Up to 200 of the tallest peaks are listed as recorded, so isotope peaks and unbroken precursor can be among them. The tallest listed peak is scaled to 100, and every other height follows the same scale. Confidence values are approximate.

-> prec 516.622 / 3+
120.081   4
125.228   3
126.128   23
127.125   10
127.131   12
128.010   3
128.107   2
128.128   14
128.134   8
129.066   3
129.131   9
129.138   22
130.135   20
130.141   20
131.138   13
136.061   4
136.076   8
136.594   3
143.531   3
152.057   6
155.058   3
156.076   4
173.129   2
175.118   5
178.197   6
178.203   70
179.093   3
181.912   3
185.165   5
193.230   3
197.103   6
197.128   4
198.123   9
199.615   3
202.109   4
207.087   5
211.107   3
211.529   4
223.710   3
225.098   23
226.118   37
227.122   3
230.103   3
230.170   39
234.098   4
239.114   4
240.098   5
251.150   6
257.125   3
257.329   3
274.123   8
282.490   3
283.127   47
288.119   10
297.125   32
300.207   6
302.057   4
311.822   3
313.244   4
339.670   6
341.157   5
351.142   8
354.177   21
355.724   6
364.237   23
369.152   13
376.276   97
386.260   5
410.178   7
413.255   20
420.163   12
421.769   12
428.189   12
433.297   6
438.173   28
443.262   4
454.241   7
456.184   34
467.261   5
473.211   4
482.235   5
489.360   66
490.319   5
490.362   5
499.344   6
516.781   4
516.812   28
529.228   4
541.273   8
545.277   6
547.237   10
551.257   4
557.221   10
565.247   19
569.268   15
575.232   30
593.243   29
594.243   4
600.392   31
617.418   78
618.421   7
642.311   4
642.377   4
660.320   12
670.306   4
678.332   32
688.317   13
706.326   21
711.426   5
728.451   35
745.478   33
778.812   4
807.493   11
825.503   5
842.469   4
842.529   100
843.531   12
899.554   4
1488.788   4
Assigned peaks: y1 (376.276), y2 (489.360), y3 (617.418), y4 (745.478), y5 (842.529), y5^2 (421.769), b2 (225.098), b4 (369.152), b5 (456.184), b6 (593.243), b6^2 (297.125), b7 (706.326), y3-NH3 (600.392), y4-NH3 (728.451), y5-NH3 (825.503), y5-NH3^2 (413.255), b2-H2O (207.087), b4-H2O (351.142), b5-H2O (438.173), b6-H2O (575.232), b6-H2O^2 (288.119), b7-H2O (688.317), a2 (197.103), a4 (341.157), a5 (428.189), a6 (565.247), a7 (678.332), PQ-CO internal (198.123), PQ internal (226.118), HL internal (251.150), QQ internal (257.125), PQQ internal (354.177), LPQQ internal (467.261), cleaved tag (230.170), tag reporter (126.128), tag reporter (127.125), tag reporter (127.131), tag reporter (128.128), tag reporter (128.134), tag reporter (129.131), tag reporter (129.138), tag reporter (130.135), tag reporter (130.141), tag reporter (131.138), PQ internal isotope (227.122), y2 isotope (490.362), b6 isotope (594.243), y3 isotope (618.421), y5 isotope (843.531)
Candidate: HSGSSHLPQQLK(+229.16)
Confidence: 0.99
Not ruled out: none close
Chemical formula: C64[13C]4H111N20[15N]O20
Intensity explained: 69%
Bonds covered: 9 of 11
Species: Mus musculus
Precursor neutral mass: 1546.844 Da

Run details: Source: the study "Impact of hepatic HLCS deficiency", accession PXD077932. Sample species: Mus musculus. Conditions of this sample: run type: fraction series; material: liver; genotype: Hlcs floxed; time: 24 h fasted; tmt mix: eGFP-injected control and iCre-injected Hlcs liver knockout; fraction: 19. Protease used: trypsin. Instrument: Orbitrap Fusion Lumos, HCD.